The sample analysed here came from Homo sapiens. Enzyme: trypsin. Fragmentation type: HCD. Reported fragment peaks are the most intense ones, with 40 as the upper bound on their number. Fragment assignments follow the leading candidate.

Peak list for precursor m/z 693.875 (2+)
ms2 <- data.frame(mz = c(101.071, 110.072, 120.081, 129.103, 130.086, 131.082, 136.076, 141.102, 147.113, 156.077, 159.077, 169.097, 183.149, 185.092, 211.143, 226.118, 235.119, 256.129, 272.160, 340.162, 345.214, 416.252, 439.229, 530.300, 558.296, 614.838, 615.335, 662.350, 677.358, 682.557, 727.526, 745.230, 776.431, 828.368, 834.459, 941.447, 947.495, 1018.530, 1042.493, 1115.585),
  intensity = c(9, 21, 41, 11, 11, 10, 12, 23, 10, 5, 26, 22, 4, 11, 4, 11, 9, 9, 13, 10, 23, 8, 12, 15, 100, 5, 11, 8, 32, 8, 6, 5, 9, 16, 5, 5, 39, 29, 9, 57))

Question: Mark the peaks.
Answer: imm(F) (120.081), y(1)-H2O (129.103), y(1)-NH3 (130.086), a(2) (131.082), internal-PA-CO (141.102), y(1) (147.113), b(2) (159.077), internal-PA (169.097), internal-LP-CO (183.149), internal-LP (211.143), internal-PAG (226.118), b(3) (272.160), internal-PAGN (340.162), y(3) (345.214), y(4) (416.252), internal-PAGNV (439.229), y(11)^2+ (558.296), y(12)^2+ (614.838), y(6) (677.358), y(7) (776.431), y(9) (947.495), y(10) (1018.530), y(11) (1115.585)

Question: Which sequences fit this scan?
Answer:
- SALPAGNVFNAPTK (confidence 0.99)

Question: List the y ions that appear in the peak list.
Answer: y1, y3, y4, y6, y7, y9, y10, y11 and y12.

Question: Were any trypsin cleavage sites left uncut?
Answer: Count: 0.